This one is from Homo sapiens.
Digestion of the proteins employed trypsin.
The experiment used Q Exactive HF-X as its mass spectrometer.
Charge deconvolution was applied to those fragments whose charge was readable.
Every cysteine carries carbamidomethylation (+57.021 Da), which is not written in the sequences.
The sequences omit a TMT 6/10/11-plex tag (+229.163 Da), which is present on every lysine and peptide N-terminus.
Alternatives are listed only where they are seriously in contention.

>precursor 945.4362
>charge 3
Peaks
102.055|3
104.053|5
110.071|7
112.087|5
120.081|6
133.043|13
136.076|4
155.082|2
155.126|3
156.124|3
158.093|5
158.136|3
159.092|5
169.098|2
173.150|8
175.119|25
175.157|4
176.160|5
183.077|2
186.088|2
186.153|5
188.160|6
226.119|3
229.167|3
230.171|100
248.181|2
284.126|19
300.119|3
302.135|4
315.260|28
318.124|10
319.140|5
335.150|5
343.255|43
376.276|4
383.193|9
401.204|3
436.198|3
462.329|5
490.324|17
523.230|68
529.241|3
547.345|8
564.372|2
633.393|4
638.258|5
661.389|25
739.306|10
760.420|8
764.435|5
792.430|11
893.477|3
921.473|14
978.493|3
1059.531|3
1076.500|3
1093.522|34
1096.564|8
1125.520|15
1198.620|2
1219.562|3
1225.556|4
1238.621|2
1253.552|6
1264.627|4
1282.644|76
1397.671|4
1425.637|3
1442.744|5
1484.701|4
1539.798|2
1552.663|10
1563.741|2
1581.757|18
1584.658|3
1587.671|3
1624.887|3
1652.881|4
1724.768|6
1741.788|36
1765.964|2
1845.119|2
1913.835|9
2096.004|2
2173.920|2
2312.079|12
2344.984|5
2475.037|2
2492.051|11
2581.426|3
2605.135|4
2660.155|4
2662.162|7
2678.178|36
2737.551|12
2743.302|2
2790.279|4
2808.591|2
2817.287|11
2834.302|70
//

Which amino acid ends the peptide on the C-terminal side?
R, arginine.

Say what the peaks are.
E immonium = 102.055; M immonium = 104.053; R-17 immonium = 112.087; F immonium = 120.081; C(cam) immonium = 133.043; y(1)-17 = 158.093; W immonium = 159.092; y(1) = 175.119; cleaved tag = 230.171; int(PSD) = 300.119; a(1) = 315.260; y(2)-17 = 318.124; int(FGN) = 319.140; y(2) = 335.150; b(1) = 343.255; y(3) = 436.198; a(2) = 462.329; b(2) = 490.324; y(4) = 523.230; b(3) = 547.345; a(4) = 633.393; y(5) = 638.258; b(4) = 661.389; y(6) = 739.306; int(DWKT) = 760.420; a(5) = 764.435; b(5) = 792.430; a(6) = 893.477; b(6) = 921.473; b(7) = 978.493; b(8)-17 = 1076.500; b(8) = 1093.522; y(7) = 1096.564; a(9) = 1225.556; b(9) = 1253.552; y(8)-18 = 1264.627; y(8) = 1282.644; y(9) = 1397.671; y(10) = 1484.701; b(12) = 1552.663; y(11)-18 = 1563.741; y(11) = 1581.757; y(12)-17 = 1724.768; y(12) = 1741.788; y(14) = 1913.835; b(14) = 2096.004; y(16) = 2173.920; b(16) = 2312.079; y(18) = 2344.984; y(19)-17 = 2475.037; y(19) = 2492.051; parent = 2834.302

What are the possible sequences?
1. LFGNMEGDCPSDWKTDSTCR (high)

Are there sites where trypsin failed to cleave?
1 (after K14).

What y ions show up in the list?
y1, y2, y3, y4, y5, y6, y7, y8, y9, y10, y11, y12, y14, y16, y18 and y19.

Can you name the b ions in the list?
b1, b2, b3, b4, b5, b6, b7, b8, b9, b12, b14 and b16.

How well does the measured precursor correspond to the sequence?
The calculated m/z equals 945.4365; accordingly, the error equals -0.3 ppm.